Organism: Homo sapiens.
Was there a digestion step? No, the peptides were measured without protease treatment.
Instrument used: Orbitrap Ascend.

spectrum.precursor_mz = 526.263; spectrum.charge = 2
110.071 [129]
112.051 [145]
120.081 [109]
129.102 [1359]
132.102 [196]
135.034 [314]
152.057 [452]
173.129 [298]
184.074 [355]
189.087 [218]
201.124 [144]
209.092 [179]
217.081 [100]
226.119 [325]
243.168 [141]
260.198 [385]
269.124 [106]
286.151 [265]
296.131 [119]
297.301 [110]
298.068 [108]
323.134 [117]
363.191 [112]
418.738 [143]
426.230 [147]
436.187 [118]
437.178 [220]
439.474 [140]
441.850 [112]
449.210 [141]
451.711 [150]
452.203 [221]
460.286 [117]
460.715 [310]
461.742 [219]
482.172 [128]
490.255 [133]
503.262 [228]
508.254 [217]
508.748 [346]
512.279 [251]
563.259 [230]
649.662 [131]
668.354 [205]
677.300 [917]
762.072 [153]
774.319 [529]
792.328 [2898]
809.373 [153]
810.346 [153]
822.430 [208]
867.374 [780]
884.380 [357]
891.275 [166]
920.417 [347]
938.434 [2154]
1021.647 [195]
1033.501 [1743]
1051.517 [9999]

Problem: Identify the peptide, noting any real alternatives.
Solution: ERYGGNDKI
Reliability: very high

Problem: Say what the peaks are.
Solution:
132.102 y1+
260.198 y2+
461.742 y8++
286.151 b2+
449.210 b3+
563.259 b5+
677.300 b6+
792.328 b7+
920.417 b8+
460.715 b8++
243.168 y2-NH3+
269.124 b2-NH3+
774.319 b7-H2O+
451.711 b8-H2O++
452.203 b8-NH3++
1051.517 prec+

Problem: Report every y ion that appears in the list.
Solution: y1, y2 and y8.

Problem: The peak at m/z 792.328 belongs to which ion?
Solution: m/z 792.328 = b7+; the first 7 residues (ERYGGND), charge 1+.

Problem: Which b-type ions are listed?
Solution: b2, b3, b5, b6, b7 and b8.

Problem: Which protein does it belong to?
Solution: Intracellular hyaluronan-binding protein 4 (HABP4, Q5JVS0), residues 217 to 225.